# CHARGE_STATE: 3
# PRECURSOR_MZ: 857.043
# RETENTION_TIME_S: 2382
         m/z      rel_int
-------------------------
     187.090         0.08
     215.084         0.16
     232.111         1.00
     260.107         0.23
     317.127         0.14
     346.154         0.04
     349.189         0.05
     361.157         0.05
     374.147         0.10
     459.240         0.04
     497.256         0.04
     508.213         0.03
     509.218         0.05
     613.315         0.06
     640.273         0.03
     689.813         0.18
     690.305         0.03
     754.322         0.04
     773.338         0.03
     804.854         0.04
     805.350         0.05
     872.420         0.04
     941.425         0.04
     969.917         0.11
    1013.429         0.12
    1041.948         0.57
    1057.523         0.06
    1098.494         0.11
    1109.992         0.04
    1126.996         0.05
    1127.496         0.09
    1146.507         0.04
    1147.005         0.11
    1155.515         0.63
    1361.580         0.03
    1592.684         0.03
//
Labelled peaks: 232.111 a2; 260.107 b2; 317.127 b3; 346.154 a4; 374.147 b4; 613.315 y5-17; 689.813 y11^2; 754.322 y12^2; 804.854 y13^2; 805.350 y13^2 M+1; 872.420 y7-17; 941.425 y15^2; 969.917 y16^2; 1013.429 y17^2; 1041.948 y18^2; 1098.494 y19^2; 1126.996 y20^2; 1127.496 y20^2 M+1; 1146.507 y21-18^2; 1147.005 y21-17^2; 1155.515 y21^2; 1361.580 y11-17
Proposed sequence: C(+57.02)VGGIGSGC(+57.02)LTESC(+57.02)NQC(+57.02)VANNRR
Probability correct: 90%
Formula: C97H165N37O37S4
Theoretical neutral mass: 2568.1050 Da
Backbone bonds with an ion: 10 of 22
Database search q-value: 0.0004
Source protein: Uncharacterized protein (DPMN_031324, A0A9D4RH80)
Precursor neutral mass: 2568.107 Da

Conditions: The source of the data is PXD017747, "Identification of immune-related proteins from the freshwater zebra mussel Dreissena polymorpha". Organism(s): Dreissena polymorpha. The digestion used trypsin. MS/MS acquired on Q Exactive HF.